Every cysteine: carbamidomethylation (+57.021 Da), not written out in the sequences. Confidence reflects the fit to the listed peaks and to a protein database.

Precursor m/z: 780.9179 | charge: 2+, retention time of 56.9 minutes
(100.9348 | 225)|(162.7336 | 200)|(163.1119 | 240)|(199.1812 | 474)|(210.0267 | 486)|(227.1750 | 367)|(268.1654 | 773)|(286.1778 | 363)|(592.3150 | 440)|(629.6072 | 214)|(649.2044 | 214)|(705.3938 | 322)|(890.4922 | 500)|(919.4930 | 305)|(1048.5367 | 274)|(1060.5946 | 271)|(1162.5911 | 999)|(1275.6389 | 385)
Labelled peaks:
592.32	y5
705.39	y6
919.49	y8
1048.54	y9
1162.59	y10
1275.64	y11
286.18	b3
268.17	b3-18
199.18	internal-II-28
227.18	internal-II
Leading candidate: ATIINEDVLNSMLK
Certainty: strong
Not ruled out: n/a
Mods: none; Monoisotopic mass: 1559.8229 Da; Bond coverage: 6 of 13; Measured neutral mass: 1559.821 Da

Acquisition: Proteins were proteolysed with trypsin. The peptide ions were fragmented by HCD; the mass spectrometer was Q Exactive.